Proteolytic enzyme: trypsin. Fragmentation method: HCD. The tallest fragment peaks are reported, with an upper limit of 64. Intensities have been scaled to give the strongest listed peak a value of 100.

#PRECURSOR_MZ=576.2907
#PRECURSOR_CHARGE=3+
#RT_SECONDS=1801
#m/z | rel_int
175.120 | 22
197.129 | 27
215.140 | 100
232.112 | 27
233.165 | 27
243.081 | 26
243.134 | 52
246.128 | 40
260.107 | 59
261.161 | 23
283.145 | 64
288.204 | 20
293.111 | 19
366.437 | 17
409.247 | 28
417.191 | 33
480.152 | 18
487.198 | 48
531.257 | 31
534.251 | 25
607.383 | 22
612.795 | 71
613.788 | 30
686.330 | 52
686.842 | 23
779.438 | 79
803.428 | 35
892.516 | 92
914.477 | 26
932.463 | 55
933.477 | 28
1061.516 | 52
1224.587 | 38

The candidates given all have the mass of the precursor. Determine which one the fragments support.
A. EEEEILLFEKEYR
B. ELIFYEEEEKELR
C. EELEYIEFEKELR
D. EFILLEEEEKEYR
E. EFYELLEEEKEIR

Candidate B, ELIFYEEEEKELR.

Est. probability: 0.99
Assignments:
175.120	y1
215.140	a2
233.165	internal IF-CO
243.134	b2
261.161	internal IF
288.204	y2
531.257	y8^2
612.795	y9^2
686.330	y10^2
803.428	y6
932.463	y7
1061.516	y8
1224.587	y9
Further peaks fit a co-eluting peptide: VC(cam)LGDVVYVK (2+, m/z 576.31): b2 260.107, y3 409.247, y5 607.383, y7 779.438, y8 892.516